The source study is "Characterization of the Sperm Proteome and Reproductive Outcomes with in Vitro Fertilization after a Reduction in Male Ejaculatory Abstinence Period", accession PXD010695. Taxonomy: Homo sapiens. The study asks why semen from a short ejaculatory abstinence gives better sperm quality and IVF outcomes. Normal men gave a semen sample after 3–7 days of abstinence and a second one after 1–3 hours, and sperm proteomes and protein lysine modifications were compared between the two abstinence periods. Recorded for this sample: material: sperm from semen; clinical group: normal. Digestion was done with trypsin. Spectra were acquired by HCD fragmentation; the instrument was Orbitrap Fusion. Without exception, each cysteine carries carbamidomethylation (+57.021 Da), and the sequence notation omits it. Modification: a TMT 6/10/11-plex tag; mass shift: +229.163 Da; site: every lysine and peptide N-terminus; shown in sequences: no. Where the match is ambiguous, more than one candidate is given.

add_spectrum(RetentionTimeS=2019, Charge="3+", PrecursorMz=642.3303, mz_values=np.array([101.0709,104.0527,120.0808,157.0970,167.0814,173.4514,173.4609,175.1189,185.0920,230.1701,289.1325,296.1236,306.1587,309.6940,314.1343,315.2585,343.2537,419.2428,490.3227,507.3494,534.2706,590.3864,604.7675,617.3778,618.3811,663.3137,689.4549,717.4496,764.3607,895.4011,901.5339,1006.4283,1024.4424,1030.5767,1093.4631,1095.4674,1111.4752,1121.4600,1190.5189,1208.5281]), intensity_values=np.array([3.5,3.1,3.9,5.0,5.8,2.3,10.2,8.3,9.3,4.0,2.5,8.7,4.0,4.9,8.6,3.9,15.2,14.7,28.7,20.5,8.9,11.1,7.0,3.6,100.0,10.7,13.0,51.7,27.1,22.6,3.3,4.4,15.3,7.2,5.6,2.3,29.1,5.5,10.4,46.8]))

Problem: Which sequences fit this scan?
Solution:
* IFQVPSEMTEDIMR: very high, 99%

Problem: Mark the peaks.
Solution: 618.3811 [b3], 717.4496 [b4], 1208.5281 [y10], 1111.4752 [y9], 490.3227 [b2], 764.3607 [y6], 895.4011 [y7], 1024.4424 [y8], 343.2537 [b1], 419.2428 [y3], 689.4549 [a4], 590.3864 [a3], 663.3137 [y5], 1190.5189 [y10-H2O], 185.0920 [internal PS], 534.2706 [y4], 296.1236 [internal PSE-H2O], 314.1343 [internal PSE], 175.1189 [y1], 1030.5767 [b7], 604.7675 [y10++], 167.0814 [internal PS-H2O], 1093.4631 [y9-H2O], 157.0970 [internal PS-CO], 1006.4283 [y8-H2O], 230.1701 [intact tag], 306.1587 [y2], 120.0808 [immonium F], 315.2585 [a1], 101.0709 [immonium Q], 901.5339 [b6], 104.0527 [immonium M], 289.1325 [y2-NH3]

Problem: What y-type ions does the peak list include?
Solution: y1, y2, y3, y4, y5, y6, y7, y8, y9 and y10.

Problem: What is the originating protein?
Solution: Spermatogenesis-associated protein 19, mitochondrial (SPATA19, Q7Z5L4), residues 124 to 137.

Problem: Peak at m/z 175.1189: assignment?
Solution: The peak at m/z 175.1189 comes from y1, that is, the last residue (R), charge 1+.

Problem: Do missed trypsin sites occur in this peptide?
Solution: Count: 0.